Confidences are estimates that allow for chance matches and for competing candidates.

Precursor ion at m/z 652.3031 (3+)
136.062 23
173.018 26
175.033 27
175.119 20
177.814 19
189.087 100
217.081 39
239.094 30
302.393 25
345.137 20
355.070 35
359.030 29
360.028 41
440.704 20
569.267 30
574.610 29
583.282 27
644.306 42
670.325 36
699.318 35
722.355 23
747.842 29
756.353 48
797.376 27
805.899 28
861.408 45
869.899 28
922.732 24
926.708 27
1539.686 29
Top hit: SEQVNSQQQQQHTEQR
Confidence: probable, 90%
Theoretical neutral mass: 1953.8889 Da
Intensity explained: 50%
Source protein: Ankyrin repeat protein 1 (GL50803_003746, A8B4W8)
Location: 440-455
Species: Giardia intestinalis
Neutral mass: 1953.887 Da
Cleavage: one end was not made by the enzyme
Residues the ladder does not order: S1-E2, S6-Q11, H12-Q15
Explained peaks: a2 189.087 | y12++ 756.353 | y14-NH3++ 861.408 | b2 217.081 | y5 670.325 | y11++ 699.318 | y12-NH3++ 747.842 | y14++ 869.899 | y13++ 805.899 | y13-NH3++ 797.376 | y9-NH3++ 583.282 | y1 175.119 | b3 345.137

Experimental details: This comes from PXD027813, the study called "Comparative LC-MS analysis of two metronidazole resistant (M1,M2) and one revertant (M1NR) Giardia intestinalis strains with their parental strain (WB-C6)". Biological source: Giardia lamblia ATCC 50803. Conditions of this sample: material: trophozoite cells; medium: TYI-S-33; strain: WB-C6; genotype: parental, metronidazole sensitive. Protease: trypsin. Instrument: Q Exactive Plus; fragmentation: HCD.